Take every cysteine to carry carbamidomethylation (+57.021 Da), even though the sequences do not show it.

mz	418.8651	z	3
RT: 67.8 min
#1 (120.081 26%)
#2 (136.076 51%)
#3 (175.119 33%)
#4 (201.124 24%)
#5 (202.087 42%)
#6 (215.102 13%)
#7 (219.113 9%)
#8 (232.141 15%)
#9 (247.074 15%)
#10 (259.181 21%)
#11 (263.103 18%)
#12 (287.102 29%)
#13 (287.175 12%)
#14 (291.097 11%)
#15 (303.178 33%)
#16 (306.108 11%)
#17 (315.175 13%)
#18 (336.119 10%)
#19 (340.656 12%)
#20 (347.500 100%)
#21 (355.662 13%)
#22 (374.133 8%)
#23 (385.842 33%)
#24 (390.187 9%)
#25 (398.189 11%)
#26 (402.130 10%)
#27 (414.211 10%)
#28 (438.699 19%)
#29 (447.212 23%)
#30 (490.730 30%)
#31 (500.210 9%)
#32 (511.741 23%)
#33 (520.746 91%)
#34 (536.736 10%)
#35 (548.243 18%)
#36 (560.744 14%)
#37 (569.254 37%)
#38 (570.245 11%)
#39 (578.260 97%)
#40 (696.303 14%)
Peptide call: VDFNVPLEAGR + a calcium ion in place of two protons (+37.947 Da) (site open)
Est. probability: 0.90
Labelled peaks:
immonium F 120.081
y1 175.119
b2 215.102
y2 232.141
internal DF 263.103
y3 303.178
y6 2+ 340.656
y9 3+ 347.500
y10 3+ 385.842
y7 2+ 390.187
y8-NH3 2+ 438.699
y8 2+ 447.212
y9-H2O 2+ 511.741
y9 2+ 520.746
y10-H2O 2+ 569.254
y10 2+ 578.260

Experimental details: organism=Moorella thermoacetica ATCC 39073. Conditions of this sample: strain: ATCC 39073. The protease used was trypsin. MS instrument: Orbitrap Fusion Lumos | fragmentation: HCD.